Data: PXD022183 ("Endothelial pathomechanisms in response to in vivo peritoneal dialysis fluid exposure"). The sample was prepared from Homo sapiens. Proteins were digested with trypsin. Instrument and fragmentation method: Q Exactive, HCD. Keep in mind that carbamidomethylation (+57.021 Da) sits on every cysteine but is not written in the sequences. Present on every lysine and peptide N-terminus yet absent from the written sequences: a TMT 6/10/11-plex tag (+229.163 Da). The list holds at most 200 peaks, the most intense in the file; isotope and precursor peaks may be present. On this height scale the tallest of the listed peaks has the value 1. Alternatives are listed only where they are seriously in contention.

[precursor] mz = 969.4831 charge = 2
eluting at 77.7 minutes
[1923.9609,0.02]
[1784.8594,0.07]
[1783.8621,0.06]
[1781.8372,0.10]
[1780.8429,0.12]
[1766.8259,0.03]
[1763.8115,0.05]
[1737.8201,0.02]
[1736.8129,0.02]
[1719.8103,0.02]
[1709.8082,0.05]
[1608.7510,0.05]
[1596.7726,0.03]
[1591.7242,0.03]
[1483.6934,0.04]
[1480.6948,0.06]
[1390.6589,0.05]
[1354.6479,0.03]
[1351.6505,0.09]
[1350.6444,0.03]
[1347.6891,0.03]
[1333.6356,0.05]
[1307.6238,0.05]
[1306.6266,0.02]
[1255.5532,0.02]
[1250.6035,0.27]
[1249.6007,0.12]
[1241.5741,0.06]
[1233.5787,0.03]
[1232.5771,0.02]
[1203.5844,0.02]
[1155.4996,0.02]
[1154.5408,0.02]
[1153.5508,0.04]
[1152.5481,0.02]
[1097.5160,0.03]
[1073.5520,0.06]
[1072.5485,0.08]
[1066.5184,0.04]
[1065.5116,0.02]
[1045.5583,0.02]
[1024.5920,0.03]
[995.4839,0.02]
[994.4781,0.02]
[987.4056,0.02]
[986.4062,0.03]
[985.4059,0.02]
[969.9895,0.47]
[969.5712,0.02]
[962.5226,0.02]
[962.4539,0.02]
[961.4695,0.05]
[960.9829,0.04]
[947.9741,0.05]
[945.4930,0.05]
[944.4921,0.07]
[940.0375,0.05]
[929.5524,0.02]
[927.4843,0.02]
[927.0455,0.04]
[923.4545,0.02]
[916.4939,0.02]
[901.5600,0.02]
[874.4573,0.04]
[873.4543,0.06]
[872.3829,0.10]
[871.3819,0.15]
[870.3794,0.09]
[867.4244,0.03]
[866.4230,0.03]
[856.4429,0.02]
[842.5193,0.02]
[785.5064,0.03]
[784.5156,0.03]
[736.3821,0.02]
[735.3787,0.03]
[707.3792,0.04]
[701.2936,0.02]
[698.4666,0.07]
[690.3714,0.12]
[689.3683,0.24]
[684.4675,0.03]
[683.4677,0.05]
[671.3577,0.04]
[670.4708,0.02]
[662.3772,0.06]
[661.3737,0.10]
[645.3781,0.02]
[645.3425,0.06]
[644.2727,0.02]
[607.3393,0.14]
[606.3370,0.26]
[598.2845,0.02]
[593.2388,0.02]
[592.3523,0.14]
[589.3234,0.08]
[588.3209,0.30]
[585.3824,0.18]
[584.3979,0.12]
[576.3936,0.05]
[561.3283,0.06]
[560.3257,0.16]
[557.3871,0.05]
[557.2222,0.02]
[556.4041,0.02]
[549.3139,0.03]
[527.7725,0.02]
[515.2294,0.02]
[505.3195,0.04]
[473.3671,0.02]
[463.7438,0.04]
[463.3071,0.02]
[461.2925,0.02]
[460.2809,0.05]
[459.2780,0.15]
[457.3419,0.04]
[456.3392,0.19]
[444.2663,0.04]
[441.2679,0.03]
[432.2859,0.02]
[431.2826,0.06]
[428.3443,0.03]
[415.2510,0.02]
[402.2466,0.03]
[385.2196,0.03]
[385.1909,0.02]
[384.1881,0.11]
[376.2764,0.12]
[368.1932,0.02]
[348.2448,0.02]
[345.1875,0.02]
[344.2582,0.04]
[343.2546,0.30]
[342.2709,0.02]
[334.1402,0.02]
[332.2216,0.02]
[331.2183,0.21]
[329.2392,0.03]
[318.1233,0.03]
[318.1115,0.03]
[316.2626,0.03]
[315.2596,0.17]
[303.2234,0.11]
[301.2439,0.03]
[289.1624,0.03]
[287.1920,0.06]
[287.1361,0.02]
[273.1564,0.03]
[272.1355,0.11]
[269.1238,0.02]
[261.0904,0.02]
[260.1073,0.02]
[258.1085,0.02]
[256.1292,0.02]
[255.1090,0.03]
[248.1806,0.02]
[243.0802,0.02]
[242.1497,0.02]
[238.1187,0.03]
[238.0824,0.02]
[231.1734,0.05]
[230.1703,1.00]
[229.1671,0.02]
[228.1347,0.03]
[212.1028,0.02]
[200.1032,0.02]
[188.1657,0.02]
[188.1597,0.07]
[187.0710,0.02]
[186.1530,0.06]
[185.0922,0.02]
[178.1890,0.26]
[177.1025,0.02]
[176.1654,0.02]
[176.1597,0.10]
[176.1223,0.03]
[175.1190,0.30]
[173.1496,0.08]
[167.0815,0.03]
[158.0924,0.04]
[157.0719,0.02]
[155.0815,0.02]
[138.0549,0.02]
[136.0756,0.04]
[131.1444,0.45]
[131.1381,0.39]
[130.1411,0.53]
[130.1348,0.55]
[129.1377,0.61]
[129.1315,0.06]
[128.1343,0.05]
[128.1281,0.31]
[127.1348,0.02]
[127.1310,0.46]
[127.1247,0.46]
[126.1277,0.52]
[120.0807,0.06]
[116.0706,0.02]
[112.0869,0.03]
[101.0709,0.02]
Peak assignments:
- 101.0709: imm Q
- 112.0869: imm R-NH3
- 120.0807: imm F
- 126.1277: tag reporter
- 127.1247: tag reporter
- 127.1310: tag reporter
- 127.1348: tag reporter
- 128.1281: tag reporter
- 128.1343: tag reporter
- 129.1315: tag reporter
- 129.1377: tag reporter
- 130.1348: tag reporter
- 130.1411: tag reporter
- 131.1381: tag reporter
- 131.1444: tag reporter
- 158.0924: y(1)-NH3+
- 175.1190: y(1)+
- 176.1223: y(1)+ M+1
- 230.1703: cleaved tag
- 231.1734: cleaved tag M+1
- 238.1187: int. PSA-H2O
- 256.1292: int. PSA
- 269.1238: int. SAQ-H2O
- 272.1355: y(2)-NH3+
- 287.1361: int. SAQ
- 289.1624: y(2)+
- 303.2234: a(1)+
- 318.1115: int. MEG
- 331.2183: b(1)+
- 332.2216: b(1)+ M+1
- 334.1402: int. EGF
- 384.1881: int. PSAQ
- 385.1909: int. PSAQ M+1
- 385.2196: y(3)-NH3+
- 402.2466: y(3)+
- 431.2826: a(2)+
- 432.2859: a(2)+ M+1
- 441.2679: b(2)-H2O+
- 459.2780: b(2)+
- 460.2809: b(2)+ M+1
- 515.2294: int. PSAQM
- 549.3139: y(4)+
- 560.3257: a(3)+
- 561.3283: a(3)+ M+1
- 588.3209: b(3)+
- 589.3234: b(3)+ M+1
- 606.3370: y(5)+
- 607.3393: y(5)+ M+1
- 644.2727: int. PSAQME
- 661.3737: a(4)+
- 662.3772: a(4)+ M+1
- 671.3577: b(4)-H2O+
- 689.3683: b(4)+
- 690.3714: b(4)+ M+1
- 735.3787: y(6)+
- 736.3821: y(6)+ M+1
- 866.4230: y(7)+
- 867.4244: y(7)+ M+1
- 873.4543: b(6)+
- 874.4573: b(6)+ M+1
- 916.4939: a(7)+
- 944.4921: b(7)+
- 945.4930: b(7)+ M+1
- 994.4781: y(8)+
- 1065.5116: y(9)+
- 1072.5485: b(8)+
- 1073.5520: b(8)+ M+1
- 1152.5481: y(10)+
- 1203.5844: b(9)+
- 1232.5771: y(11)-NH3+
- 1233.5787: y(11)-NH3+ M+1
- 1249.6007: y(11)+
- 1350.6444: y(12)+
Leading candidate: TQETPSAQMEGFLNR
Confidence in the match: 0.99
Elemental formula: C79[13C]4H133N22[15N]O28S | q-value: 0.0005 | Protein match: Spectrin beta chain, non-erythrocytic 1 (SPTBN1, Q01082) | Species: Homo sapiens | Neutral mass: 1936.952 Da
Probably mixed in: LLQVTPADSGEYVCR, 2+, precursor 969.00. Ions: b(2)+ 456.3392, b(3)+ 584.3979, b(4)+ 683.4677, b(5)+ 784.5156, y(7)+ 870.3794, y(8)+ 985.4059